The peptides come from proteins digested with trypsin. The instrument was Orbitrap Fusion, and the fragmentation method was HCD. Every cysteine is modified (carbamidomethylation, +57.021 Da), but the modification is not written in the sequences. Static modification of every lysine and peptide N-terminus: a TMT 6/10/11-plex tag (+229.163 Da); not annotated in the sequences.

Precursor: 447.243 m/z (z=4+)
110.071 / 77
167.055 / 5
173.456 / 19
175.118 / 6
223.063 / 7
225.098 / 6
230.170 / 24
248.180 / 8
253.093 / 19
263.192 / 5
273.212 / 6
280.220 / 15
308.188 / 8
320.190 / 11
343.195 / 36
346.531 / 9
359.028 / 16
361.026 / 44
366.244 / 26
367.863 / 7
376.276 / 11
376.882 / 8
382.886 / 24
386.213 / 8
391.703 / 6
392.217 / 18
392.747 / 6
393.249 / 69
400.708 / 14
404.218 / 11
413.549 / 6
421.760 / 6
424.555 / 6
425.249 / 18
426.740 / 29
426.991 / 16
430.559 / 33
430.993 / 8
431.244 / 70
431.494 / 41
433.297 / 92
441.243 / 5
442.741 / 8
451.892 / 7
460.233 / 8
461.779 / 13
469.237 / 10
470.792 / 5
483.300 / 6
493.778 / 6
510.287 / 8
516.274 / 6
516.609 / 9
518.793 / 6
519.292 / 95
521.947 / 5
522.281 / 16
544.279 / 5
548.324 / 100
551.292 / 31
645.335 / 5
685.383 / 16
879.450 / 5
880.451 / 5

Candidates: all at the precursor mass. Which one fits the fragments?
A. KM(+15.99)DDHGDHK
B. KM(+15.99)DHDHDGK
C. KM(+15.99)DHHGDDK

Pick B, KM(+15.99)DHDHDGK.

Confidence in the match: 0.99
Interpreted peaks: 376.276 is y_1, 433.297 is y_2, 548.324 is y_3, 685.383 is y_4, 343.195 is y_4²⁺, 400.708 is y_5²⁺, 469.237 is y_6²⁺, 425.249 is b_3²⁺, 493.778 is b_4²⁺, 551.292 is b_5²⁺, 367.863 is b_5³⁺, 413.549 is b_6³⁺, 451.892 is b_7³⁺, 391.703 is y_5-H2O²⁺, 460.233 is y_6-H2O²⁺, 431.244 is precursor-CH4SO⁴⁺, 442.741 is precursor-H2O⁴⁺, 110.071 is imm H, 230.170 is whole tag, 431.494 is precursor-CH4SO⁴⁺+i